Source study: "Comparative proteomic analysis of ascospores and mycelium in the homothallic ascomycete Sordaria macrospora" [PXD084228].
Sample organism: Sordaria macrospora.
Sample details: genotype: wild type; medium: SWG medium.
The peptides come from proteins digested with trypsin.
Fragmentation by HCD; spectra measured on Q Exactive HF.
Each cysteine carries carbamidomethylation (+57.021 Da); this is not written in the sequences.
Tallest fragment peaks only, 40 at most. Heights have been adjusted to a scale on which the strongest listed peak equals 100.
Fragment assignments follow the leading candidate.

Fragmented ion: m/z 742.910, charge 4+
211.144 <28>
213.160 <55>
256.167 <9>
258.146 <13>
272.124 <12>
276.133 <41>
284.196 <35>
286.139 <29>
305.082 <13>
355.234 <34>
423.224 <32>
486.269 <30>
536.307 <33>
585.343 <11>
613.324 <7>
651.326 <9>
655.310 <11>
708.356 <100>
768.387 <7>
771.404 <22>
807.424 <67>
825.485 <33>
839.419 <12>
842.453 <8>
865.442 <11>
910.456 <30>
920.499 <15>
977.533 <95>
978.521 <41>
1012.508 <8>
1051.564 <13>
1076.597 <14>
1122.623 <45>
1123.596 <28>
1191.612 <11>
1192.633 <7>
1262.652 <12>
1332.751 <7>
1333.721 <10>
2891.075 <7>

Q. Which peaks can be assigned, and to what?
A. y3 at 423.224 | y4 at 536.307 | y5 at 651.326 | y6 at 708.356 | y7 at 807.424 | y8 at 920.499 | y9 at 977.533 | y10 at 1076.597 | y11 at 1191.612 | y12 at 1262.652 | b2 at 213.160 | b3 at 284.196 | b4 at 355.234 | b8 at 825.485 | b10 at 1051.564 | b11 at 1122.623 | b13 at 1332.751 | y2-H2O at 258.146 | internal PI at 211.144 | internal IAA at 256.167 | internal DVG at 272.124 | internal FQ at 276.133 | internal VAD at 286.139 | internal PIFQ at 486.269 | internal PIFQV at 585.343

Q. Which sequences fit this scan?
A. VIAAINKDPEAPIFQVADVGLVGDLFEK [99%]

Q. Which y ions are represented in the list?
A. y3, y4, y5, y6, y7, y8, y9, y10, y11 and y12.

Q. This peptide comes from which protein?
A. Probable electron transfer flavoprotein subunit alpha (SMACR_01843, A0A8S9A3W1), residues 311 to 338.

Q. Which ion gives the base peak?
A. Peak m/z 708.356 -> y6: the last 6 residues (GDLFEK), charge 1+.

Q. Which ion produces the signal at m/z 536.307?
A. Identity of m/z 536.307: y4 - the last 4 residues (LFEK), charge 1+.